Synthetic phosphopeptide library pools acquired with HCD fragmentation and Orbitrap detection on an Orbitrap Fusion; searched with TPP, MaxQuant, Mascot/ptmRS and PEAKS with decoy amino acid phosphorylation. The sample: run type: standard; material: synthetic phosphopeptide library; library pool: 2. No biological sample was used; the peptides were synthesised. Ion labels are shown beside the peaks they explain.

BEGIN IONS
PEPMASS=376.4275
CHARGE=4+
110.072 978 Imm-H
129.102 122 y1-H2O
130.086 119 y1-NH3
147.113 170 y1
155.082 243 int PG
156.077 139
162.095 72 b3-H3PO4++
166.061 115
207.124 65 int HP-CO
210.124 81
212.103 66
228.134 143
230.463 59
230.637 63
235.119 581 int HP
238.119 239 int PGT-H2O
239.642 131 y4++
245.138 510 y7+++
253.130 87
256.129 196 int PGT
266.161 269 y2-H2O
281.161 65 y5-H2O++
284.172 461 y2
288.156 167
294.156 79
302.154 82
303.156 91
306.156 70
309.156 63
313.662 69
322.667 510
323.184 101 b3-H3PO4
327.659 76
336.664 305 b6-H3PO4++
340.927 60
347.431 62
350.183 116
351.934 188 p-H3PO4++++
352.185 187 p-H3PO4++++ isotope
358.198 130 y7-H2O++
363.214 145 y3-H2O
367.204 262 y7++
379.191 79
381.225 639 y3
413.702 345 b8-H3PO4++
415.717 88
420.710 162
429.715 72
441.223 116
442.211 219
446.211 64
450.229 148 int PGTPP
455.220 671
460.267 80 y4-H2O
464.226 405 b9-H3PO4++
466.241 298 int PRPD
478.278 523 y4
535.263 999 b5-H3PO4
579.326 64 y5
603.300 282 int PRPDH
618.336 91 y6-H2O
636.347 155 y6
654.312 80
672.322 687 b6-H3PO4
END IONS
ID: S(ph)PRPDHPGTPPHK
Probability correct: 0.99
Mods: phosphorylation on S1
Elemental formula: C62H96N21O21P
Theoretical neutral mass: 1501.6827 Da
Precursor mass error: -1.2 ppm
Explained intensity: 73%
Order taken from the database: S1-H6